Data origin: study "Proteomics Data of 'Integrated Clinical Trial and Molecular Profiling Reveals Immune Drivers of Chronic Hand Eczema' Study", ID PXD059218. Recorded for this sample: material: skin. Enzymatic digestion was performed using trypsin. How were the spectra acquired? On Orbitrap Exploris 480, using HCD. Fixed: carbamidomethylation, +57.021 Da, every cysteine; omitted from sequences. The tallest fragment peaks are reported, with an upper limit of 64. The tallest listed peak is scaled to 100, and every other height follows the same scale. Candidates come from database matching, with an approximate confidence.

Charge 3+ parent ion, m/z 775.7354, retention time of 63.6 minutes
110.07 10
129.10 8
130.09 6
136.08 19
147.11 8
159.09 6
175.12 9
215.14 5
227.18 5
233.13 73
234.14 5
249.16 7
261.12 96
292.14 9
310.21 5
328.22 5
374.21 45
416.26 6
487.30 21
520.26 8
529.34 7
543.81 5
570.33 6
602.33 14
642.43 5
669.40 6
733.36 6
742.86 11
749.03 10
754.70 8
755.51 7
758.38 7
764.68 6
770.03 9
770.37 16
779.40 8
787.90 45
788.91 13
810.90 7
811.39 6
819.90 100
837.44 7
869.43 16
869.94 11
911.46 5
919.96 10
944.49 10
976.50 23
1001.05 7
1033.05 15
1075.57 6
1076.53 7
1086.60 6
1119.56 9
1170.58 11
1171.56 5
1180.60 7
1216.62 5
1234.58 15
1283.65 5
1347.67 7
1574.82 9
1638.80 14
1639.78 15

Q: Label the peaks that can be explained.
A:
mz,ion
110.07,imm. H
136.08,imm. Y
175.12,y1
215.14,internal LT
227.18,internal IL
233.13,a2
261.12,b2
292.14,internal PGH
310.21,internal ILT-H2O
328.22,internal ILT
374.21,b3
487.30,b4
520.26,internal PGHLD
570.33,b5-H2O
602.33,y5
669.40,b6-H2O
742.86,y12++
787.90,y14-CH4SO++
810.90,y14-H2O++
811.39,y14-NH3++
819.90,y14++
837.44,y15-CH4SO++
869.43,y15++
911.46,b16-NH3++
919.96,b16++
976.50,b17++
1001.05,y18-CH4SO++
1033.05,y18++
1119.56,y9
1170.58,y10-CH4SO
1234.58,y10
1347.67,y11
1638.80,y14

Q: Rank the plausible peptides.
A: PYILTVPGHLDEM(ox)QLDIQAR
ID confidence: almost certain, 99%
Alternative assignments: -

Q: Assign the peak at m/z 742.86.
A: The peak at m/z 742.86 is assigned to y12++, which represents the last 12 residues (HLDEMQLDIQAR), charge 2+.